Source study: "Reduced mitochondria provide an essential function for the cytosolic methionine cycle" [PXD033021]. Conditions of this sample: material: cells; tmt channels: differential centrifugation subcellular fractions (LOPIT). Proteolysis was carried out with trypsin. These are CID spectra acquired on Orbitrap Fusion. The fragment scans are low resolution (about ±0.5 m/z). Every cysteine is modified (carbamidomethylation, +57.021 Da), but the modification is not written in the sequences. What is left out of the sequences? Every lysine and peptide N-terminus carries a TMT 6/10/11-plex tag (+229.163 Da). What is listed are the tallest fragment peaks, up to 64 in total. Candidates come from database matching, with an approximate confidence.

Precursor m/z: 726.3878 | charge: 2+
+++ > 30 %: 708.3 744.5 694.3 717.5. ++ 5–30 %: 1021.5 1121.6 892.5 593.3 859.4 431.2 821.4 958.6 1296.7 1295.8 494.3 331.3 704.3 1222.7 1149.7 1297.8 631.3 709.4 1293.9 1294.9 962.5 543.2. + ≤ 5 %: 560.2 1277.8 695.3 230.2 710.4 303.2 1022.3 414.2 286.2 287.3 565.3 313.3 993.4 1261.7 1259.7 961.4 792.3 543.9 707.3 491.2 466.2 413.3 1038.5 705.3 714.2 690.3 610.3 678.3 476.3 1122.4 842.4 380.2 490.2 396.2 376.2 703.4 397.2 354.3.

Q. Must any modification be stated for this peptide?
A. No modifications to list.

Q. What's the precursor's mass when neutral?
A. Subtract 1.00728 from the m/z and multiply the result by 2: 1450.761 Da.

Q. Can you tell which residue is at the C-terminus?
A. R, that is, arginine.

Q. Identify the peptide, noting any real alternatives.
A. TYVDLAEQQR
ID confidence: 99%

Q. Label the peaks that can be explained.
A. y(2)-NH3 (286.2), b(1) (331.3), y(3)-H2O (413.3), y(3)-NH3 (414.2), y(3) (431.2), a(2) (466.2), b(2)-H2O (476.3), b(2) (494.3), y(4)-NH3 (543.2), y(4) (560.2), a(3) (565.3), b(3) (593.3), y(5) (631.3), b(4)-H2O (690.3), b(4) (708.3), b(4) M+1 (709.4), precursor-H2O^2+ (717.5), y(6) (744.5), b(5) (821.4), y(7) (859.4), b(6) (892.5), y(8) (958.6), b(7) (1021.5), b(7) M+1 (1022.3), y(9) (1121.6), y(9) M+1 (1122.4), b(8) (1149.7), b(9)-H2O (1259.7), b(9) (1277.8)

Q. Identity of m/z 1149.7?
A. m/z 1149.7 is due to b(8), that is, the first 8 residues (TYVDLAEQ), charge 1+.

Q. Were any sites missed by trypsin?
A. No, none.

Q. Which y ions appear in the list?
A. y3, y4, y5, y6, y7, y8 and y9.

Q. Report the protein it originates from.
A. Alpha-actinin A (PAPYR_10900, A0ABQ8U4V7), residues 663 to 672.